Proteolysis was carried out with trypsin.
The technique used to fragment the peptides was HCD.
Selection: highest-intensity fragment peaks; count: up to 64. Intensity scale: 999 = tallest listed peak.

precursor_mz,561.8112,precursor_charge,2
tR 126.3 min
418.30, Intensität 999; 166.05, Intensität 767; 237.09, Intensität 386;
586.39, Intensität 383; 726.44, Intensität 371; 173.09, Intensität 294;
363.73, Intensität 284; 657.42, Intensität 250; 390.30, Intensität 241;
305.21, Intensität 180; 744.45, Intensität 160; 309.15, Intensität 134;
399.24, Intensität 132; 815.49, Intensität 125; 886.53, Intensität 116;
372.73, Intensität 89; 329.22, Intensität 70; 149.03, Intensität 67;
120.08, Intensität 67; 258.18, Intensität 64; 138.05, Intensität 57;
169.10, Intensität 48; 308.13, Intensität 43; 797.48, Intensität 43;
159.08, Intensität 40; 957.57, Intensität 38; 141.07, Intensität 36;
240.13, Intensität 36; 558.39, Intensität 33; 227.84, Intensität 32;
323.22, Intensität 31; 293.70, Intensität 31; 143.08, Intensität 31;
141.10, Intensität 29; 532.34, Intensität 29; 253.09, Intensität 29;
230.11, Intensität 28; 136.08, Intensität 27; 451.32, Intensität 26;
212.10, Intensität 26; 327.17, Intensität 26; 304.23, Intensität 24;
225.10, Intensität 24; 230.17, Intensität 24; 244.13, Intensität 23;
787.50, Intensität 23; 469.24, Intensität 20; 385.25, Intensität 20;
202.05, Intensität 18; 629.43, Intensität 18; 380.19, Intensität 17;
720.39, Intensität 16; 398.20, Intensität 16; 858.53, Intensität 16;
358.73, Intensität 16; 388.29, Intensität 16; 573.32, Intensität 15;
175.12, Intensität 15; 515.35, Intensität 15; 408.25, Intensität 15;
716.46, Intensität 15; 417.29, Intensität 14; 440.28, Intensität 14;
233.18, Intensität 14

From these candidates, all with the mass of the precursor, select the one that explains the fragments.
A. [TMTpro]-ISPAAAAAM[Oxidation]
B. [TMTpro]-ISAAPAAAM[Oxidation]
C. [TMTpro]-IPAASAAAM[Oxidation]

C - [TMTpro]-IPAASAAAM[Oxidation]. Matched b and y ions per candidate: 8 for A, 8 for B and 11 for C.

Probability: 0.99
What each peak is: 166.05 [y1 +M[Oxidation]], 237.09 [y2 +A], 308.13 [y3 +A], 418.30 [b1 +[TMTpro]-I], 515.35 [b2 +P], 586.39 [b3 +A], 657.42 [b4 +A], 744.45 [b5 +S], 815.49 [b6 +A], 886.53 [b7 +A], 957.57 [b8 +A], 173.09 [y2-CH4SO], 244.13 [y3-CH4SO], 726.44 [b5-H2O], 797.48 [b6-H2O], 390.30 [a1], 558.39 [a3], 629.43 [a4], 716.46 [a5], 787.50 [a6], 858.53 [a7], 141.07 [int(AS-H2O)], 141.10 [int(PA-CO)], 143.08 [int(AA)], 159.08 [int(AS)], 169.10 [int(PA)], 212.10 [int(AAS-H2O)], 230.11 [int(AAS)], 240.13 [int(PAA)], 327.17 [int(PAAS)], 398.20 [int(PAASA)], 469.24 [int(PAASAA)], 305.21 [intact tag]